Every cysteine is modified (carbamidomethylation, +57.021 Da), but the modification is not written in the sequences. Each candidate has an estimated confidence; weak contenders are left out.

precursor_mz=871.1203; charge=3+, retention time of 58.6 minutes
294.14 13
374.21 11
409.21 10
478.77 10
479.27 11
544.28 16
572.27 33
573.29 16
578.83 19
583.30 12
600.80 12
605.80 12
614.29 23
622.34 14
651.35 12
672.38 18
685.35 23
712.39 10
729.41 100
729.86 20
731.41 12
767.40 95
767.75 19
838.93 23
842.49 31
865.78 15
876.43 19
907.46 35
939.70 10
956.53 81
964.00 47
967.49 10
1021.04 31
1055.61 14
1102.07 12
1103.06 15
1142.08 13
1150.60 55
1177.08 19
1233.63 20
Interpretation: [-17.0265]-QTVPYIIHFGGDGSTVNIGHQFLK, 99%
Modified residues: cyclisation to pyroglutamate on the N-terminus
Theoretical neutral mass: 2610.3231 Da
Matched intensity: 72%
Backbone bonds with an ion: 14 of 23
Protein match: Thiamine pyrophosphate enzyme TPP-binding domain-containing protein (NEF87_002873, A0ABY6HSV5)
Taxon: Candidatus Lokiarchaeum
What each peak is:
294.14 13 n/a
374.21 11 internal-PYI
409.21 10 b4
478.77 10 y8 2+
479.27 11 n/a
544.28 16 a5
572.27 33 b5
573.29 16 n/a
578.83 19 y10 2+
583.30 12 n/a
600.80 12 n/a
605.80 12 n/a
614.29 23 n/a
622.34 14 y11 2+
651.35 12 n/a
672.38 18 y5
685.35 23 b6
712.39 10 n/a
729.41 100 y6
729.86 20 n/a
731.41 12 n/a
767.40 95 y21 3+
767.75 19 n/a
838.93 23 y16 2+
842.49 31 y7
865.78 15 n/a
876.43 19 b17-H2O 2+
907.46 35 y17 2+
939.70 10 n/a
956.53 81 y8
964.00 47 y18 2+
967.49 10 n/a
1021.04 31 n/a
1055.61 14 y9
1102.07 12 y20 2+
1103.06 15 b21 2+
1142.08 13 y21-NH3 2+
1150.60 55 y21 2+
1177.08 19 n/a
1233.63 20 n/a

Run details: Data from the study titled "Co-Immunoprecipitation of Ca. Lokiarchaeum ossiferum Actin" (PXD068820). The material is from Candidatus Lokiarchaeum ossiferum. Conditions of this sample: material: formaldehyde-crosslinked cell lysate; treatment: anti-Lokiactin antibody pull-down; extract: immunoprecipitation, on-bead digest. Proteolytic enzyme: trypsin. Acquisition was done on timsTOF HT.